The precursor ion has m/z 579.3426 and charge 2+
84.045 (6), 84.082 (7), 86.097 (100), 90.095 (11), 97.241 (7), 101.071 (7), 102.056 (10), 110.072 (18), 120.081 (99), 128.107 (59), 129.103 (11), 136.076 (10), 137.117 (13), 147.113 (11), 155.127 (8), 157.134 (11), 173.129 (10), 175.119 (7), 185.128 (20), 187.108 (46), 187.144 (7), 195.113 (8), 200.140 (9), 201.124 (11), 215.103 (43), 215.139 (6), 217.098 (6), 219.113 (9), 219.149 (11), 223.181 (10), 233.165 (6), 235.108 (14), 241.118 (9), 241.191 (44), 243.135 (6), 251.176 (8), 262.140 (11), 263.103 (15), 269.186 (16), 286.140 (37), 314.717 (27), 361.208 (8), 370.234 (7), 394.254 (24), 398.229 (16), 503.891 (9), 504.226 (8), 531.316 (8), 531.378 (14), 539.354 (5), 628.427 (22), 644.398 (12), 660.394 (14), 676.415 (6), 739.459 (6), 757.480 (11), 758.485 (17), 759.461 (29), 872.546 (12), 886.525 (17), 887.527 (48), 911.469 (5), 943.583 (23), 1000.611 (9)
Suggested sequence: DVALVETVIAK
Conf.: secure, 99%
Runners-up: nothing close
PTMs: none | Elemental formula: C52H92N12O17 | Calculated mass: 1156.6703 Da | Error: +0.3 ppm | Cleavages seen: 5 of 10 | Species: Drosophila melanogaster | Residues the ladder does not order: D1-V2, E6-A10
Peak annotations: imm. E-18 (84.045); imm. K-17 (84.082); imm. L/I (86.097); imm. E (102.056); y1-18 (129.103); y1 (147.113); a2 (187.108); y2-18 (200.140); y2-17 (201.124); b2 (215.103); b3 (286.140); y6 (660.394); y7 (759.461); y8 (872.546); y9 (943.583)

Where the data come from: The sample is from Drosophila melanogaster. The sample: strain: S2R+; material: cells; silac mix: Hakai knockdown (heavy) vs lacZ control knockdown (light), forward. The protein sample was treated with trypsin for digestion. Spectra were acquired by HCD fragmentation; the instrument was Q Exactive Plus.